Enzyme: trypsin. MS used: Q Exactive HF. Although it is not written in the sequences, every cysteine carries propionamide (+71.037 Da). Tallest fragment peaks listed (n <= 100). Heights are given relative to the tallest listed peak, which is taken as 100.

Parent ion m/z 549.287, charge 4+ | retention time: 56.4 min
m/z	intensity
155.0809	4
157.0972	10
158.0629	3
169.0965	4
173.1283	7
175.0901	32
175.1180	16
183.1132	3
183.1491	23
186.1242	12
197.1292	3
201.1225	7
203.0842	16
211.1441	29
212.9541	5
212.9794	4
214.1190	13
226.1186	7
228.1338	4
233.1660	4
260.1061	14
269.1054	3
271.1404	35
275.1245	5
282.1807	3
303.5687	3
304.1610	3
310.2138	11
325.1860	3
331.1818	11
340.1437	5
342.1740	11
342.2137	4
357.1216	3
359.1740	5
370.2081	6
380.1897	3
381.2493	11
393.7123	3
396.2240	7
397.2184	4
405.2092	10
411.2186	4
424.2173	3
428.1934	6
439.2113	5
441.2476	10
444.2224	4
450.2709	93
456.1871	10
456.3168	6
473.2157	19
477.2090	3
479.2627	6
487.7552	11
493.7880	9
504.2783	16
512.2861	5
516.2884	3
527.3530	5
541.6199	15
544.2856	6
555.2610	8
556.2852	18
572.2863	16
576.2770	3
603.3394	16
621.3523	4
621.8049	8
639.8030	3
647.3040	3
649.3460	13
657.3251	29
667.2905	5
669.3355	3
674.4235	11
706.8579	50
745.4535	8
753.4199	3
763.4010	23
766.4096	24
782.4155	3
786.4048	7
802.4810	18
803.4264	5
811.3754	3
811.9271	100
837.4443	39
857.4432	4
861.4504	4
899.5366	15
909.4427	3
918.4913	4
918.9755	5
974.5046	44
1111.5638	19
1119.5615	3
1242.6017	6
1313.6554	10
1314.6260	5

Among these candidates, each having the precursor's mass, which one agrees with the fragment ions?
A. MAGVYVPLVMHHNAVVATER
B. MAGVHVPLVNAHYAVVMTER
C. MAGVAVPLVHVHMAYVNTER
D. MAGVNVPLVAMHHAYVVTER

MAGVNVPLVAMHHAYVVTER, candidate D. The b and y ions that match come to 7 for A, 7 for B, 7 for C and 25 for D.

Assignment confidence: 0.99
Fragment annotation:
int. GV 157.0972
int. VT-CO 173.1283
a2 175.0901
y1 175.1180
int. VT-H2O 183.1132
int. PL-CO 183.1491
int. VN-CO 186.1242
int. VP 197.1292
int. VT 201.1225
b2 203.0842
int. PL 211.1441
int. VN 214.1190
int. AGV 228.1338
b3 260.1061
int. MH 269.1054
int. GVN 271.1404
int. HH 275.1245
y2 304.1610
int. VPL 310.2138
a4 331.1818
int. AMH 340.1437
int. AGVN 342.1740
b4 359.1740
int. GVNV 370.2081
int. PLVA 381.2493
y3 405.2092
int. VAMH 439.2113
b5-NH3 456.1871
b5 473.2157
y8²⁺ 487.7552
y4 504.2783
int. PLVAM 512.2861
y14³⁺ 541.6199
b6-NH3 555.2610
y9²⁺ 556.2852
b6 572.2863
y5 603.3394
y10²⁺ 621.8049
int. PLVAMH 649.3460
y11²⁺ 657.3251
b7 669.3355
y12²⁺ 706.8579
y13²⁺ 763.4010
y6 766.4096
b8 782.4155
y14²⁺ 811.9271
y7 837.4443
y8 974.5046
y9 1111.5638
y10 1242.6017